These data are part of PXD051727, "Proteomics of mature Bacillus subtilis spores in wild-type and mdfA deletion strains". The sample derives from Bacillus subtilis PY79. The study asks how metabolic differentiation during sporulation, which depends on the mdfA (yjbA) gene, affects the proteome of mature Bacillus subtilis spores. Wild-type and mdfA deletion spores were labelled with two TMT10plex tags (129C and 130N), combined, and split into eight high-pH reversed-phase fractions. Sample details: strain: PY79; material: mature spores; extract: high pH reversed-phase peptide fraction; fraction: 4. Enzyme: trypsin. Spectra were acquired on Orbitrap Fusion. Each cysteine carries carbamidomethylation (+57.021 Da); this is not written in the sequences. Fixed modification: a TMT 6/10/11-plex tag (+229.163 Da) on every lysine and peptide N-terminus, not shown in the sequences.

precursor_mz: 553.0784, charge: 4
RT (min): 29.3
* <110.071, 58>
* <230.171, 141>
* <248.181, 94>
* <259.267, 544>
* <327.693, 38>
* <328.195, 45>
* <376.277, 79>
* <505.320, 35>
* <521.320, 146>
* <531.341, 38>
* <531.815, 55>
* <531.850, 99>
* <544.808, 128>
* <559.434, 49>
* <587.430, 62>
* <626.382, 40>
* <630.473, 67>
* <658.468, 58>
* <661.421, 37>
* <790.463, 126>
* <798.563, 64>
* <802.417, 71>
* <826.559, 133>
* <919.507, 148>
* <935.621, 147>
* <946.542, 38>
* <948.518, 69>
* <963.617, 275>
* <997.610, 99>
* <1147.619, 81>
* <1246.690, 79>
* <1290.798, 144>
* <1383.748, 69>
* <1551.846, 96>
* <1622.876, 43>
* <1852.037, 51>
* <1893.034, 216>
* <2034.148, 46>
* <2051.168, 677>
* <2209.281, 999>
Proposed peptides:
1. KAPAHVIDEEREK [99%]
Elemental formula: C89[13C]12H168N23[15N]3O28; Error: +0.4 ppm; Matched intensity: 38%; Backbone bonds with an ion: 10 of 12; Species: Bacillus subtilis; Order not fixed by the main ion series: P3-A4, I7-D8
Matched peaks: imm. H at 110.071; whole tag at 230.171; y1 at 376.277; y2 at 505.320; b6++ at 531.850; a1 at 559.434; b1 at 587.430; a2 at 630.473; b2 at 658.468; y3 at 661.421; y4 at 790.463; a4 at 798.563; b4 at 826.559; y5 at 919.507; a5 at 935.621; b5 at 963.617; y7 at 1147.619; y8 at 1246.690; b8 at 1290.798; y9 at 1383.748; y11 at 1551.846; y12 at 1622.876